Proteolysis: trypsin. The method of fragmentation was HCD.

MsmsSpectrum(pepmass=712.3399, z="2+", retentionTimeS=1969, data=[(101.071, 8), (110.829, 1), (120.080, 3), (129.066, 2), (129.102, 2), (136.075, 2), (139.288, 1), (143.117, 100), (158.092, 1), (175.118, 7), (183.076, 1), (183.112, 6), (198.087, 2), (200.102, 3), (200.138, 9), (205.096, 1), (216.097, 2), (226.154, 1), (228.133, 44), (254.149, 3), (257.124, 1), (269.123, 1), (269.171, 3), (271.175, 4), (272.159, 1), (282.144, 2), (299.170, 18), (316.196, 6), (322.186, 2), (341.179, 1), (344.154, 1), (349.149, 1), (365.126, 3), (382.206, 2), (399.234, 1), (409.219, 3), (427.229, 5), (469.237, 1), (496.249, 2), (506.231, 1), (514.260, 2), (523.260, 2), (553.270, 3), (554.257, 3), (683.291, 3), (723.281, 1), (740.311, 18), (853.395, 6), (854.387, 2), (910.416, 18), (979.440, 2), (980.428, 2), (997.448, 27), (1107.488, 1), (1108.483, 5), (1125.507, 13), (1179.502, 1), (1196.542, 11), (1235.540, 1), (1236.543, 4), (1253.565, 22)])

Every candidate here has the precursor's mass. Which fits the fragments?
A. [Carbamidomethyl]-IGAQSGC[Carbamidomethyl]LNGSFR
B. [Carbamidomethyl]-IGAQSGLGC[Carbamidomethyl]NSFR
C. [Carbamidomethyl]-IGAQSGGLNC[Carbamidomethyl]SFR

B fits best. Ion types: b and y; matched: 13 for A, 16 for B and 14 for C.

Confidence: 85%
Peak identities: 101.071 [immonium Q], 120.080 [immonium F], 129.066 [internal-GA], 143.117 [a1], 158.092 [y1-NH3], 175.118 [y1], 198.087 [internal-QS-H2O], 200.102 [internal-AQ], 200.138 [a2], 216.097 [internal-QS], 228.133 [b2], 257.124 [internal-GAQ], 271.175 [a3], 299.170 [b3], 322.186 [y2], 344.154 [internal-GAQS], 349.149 [internal-NSF], 399.234 [a4], 409.219 [y3], 427.229 [b4], 496.249 [b5-H2O], 506.231 [y4-NH3], 514.260 [b5], 523.260 [y4], 553.270 [b6-H2O], 554.257 [b6-NH3], 683.291 [y5], 723.281 [y6-NH3], 740.311 [y6], 853.395 [y7], 910.416 [y8], 979.440 [y9-H2O], 980.428 [y9-NH3], 997.448 [y9], 1107.488 [y10-H2O], 1108.483 [y10-NH3], 1125.507 [y10], 1196.542 [y11], 1236.543 [y12-NH3], 1253.565 [y12]